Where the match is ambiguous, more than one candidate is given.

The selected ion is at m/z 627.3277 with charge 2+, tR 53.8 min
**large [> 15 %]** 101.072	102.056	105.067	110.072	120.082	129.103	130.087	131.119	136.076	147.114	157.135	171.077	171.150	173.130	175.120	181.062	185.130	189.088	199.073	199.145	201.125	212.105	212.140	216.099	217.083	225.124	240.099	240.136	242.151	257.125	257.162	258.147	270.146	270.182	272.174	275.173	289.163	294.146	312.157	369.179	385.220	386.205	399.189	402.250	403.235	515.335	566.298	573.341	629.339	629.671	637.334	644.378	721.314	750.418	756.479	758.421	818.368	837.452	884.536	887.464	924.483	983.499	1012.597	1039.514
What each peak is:
m/z 101.072: imm Q
m/z 102.056: a1
m/z 129.103: y1-H2O
m/z 130.087: y1-NH3
m/z 136.076: imm Y
m/z 147.114: y1
m/z 189.088: a2
m/z 199.073: b2-H2O
m/z 217.083: b2
m/z 257.162: y2-H2O
m/z 258.147: y2-NH3
m/z 275.173: y2
m/z 312.157: b3-H2O
m/z 385.220: y3-H2O
m/z 386.205: y3-NH3
m/z 399.189: b4-H2O
m/z 403.235: y3
m/z 566.298: y4
m/z 637.334: y5
m/z 750.418: y6
m/z 837.452: y7
m/z 924.483: y8
Ranking:
* ESLSSIAYQQK (0.99)
Modified residues: none
Theoretical neutral mass: 1252.6299 Da
Precursor mass error: +8.7 ppm
Bond coverage: 9 of 10
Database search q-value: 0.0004
Taxon: Candida albicans
Measured neutral mass: 1252.641 Da
Order not fixed by the main ion series: E1-S2
Probably mixed in: LQQQQLIINR, 2+, precursor 627.37. Ions: y1 175.120, b2 242.151, y2 289.163, y3 402.250, y4 515.335, y6 756.479, y7 884.536, y8 1012.597

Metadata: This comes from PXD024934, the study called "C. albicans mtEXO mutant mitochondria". In terms of species, the sample is from Candida albicans. Experimental condition: material: isolated mitochondria; extract: FASP trypsin digest. The digest was prepared with trypsin. Acquisition: HCD on LTQ Orbitrap Elite.